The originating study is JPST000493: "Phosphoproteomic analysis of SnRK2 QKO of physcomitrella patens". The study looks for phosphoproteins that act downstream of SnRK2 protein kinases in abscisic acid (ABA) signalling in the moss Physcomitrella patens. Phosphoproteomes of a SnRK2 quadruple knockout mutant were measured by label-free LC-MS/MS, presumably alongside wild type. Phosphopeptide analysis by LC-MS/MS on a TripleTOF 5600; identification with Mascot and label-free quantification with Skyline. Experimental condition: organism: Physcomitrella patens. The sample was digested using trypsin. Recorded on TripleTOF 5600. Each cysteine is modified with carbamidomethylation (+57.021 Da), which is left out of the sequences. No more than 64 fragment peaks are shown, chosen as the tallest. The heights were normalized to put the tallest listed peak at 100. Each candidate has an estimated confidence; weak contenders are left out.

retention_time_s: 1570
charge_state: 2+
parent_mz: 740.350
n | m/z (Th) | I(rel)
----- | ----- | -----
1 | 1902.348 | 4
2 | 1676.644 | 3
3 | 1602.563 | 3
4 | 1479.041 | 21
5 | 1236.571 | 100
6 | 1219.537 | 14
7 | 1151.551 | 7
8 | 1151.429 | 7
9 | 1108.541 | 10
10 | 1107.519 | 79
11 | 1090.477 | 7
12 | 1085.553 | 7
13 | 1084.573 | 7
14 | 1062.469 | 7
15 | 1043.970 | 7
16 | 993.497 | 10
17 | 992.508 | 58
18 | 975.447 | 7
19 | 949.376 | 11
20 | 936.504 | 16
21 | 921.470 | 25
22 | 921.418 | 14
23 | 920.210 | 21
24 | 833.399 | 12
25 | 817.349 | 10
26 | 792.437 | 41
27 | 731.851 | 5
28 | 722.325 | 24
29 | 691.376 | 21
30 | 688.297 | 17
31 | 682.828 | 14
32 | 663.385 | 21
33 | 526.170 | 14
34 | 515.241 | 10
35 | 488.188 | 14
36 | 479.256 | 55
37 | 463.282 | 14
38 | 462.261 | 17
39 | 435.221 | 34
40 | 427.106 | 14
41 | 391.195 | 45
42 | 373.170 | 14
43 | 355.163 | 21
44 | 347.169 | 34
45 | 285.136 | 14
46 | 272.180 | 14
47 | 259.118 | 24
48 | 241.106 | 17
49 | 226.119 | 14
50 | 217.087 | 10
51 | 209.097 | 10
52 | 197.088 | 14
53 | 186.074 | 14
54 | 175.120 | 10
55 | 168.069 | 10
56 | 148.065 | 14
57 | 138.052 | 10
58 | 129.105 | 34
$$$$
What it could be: {"DKEDAEEFLVER": 0.99}
Modified residues: none | Elemental formula: C63H98N16O25 | Calculated mass: 1478.6889 Da | Share of listed intensity explained: 38% | Residues whose order the peaks leave open: F8-E11
Explained peaks:
175.120 → y1+
663.385 → y5+
792.437 → y6+
921.470 → y7+
992.508 → y8+
1107.519 → y9+
1236.571 → y10+
682.828 → y11++
373.170 → b3+
1219.537 → y10-NH3+
226.119 → b2-H2O+
355.163 → b3-H2O+
731.851 → p-NH3++